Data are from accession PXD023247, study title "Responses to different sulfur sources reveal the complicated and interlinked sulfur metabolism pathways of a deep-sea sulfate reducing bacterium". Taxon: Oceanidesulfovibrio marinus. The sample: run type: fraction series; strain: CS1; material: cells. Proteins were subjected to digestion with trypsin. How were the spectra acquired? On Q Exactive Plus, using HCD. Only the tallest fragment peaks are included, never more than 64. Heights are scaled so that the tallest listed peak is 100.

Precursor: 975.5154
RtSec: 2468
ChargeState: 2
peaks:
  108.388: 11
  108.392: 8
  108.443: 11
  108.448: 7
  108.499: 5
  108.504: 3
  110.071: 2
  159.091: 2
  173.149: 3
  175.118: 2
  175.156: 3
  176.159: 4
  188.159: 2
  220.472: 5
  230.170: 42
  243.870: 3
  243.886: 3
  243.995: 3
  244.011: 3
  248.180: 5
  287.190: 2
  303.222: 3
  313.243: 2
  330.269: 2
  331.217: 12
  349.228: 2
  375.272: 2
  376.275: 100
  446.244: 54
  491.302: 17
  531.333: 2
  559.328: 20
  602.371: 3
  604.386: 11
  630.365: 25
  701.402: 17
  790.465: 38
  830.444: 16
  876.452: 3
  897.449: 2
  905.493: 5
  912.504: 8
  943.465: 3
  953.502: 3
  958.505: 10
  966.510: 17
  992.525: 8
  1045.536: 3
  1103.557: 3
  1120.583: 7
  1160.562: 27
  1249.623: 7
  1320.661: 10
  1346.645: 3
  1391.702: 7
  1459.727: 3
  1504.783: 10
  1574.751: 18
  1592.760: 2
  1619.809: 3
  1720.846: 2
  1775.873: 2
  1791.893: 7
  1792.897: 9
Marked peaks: 376.275 [y_1 +K[TMT6plex]], 491.302 [y_2 +D], 604.386 [y_3 +L], 790.465 [y_4 +W], 905.493 [y_5 +D], 992.525 [y_6 +S], 1120.583 [y_7 +Q], 1249.623 [y_8 +E], 1320.661 [y_9 +A], 1391.702 [y_10 +A], 1504.783 [y_11 +L], 1619.809 [y_12 +D], 331.217 [b_1 +[TMT6plex]-T], 446.244 [b_2 +D], 559.328 [b_3 +L], 630.365 [b_4 +A], 701.402 [b_5 +A], 830.444 [b_6 +E], 958.505 [b_7 +Q], 1045.536 [b_8 +S], 1160.562 [b_9 +D], 1346.645 [b_10 +W], 1459.727 [b_11 +L], 1574.751 [b_12 +D], 1103.557 [y_7-17], 303.222 [a_1], 531.333 [a_3], 602.371 [a_4], 966.510 [precursor-18^2], 159.091 [W immonium], 230.170 [cleaved tag]
Shortlist:
1. [TMT6plex]-TDLAAEQSDWLDK[TMT6plex] (confidence 99%)
Elemental formula: C80[13C]8H138N18[15N]2O29 | Monoisotopic mass: 1949.0148 Da | Precursor error: +0.8 ppm | Matched intensity: 79% | Cleavages seen: 12 of 12 | Measured neutral mass: 1949.016 Da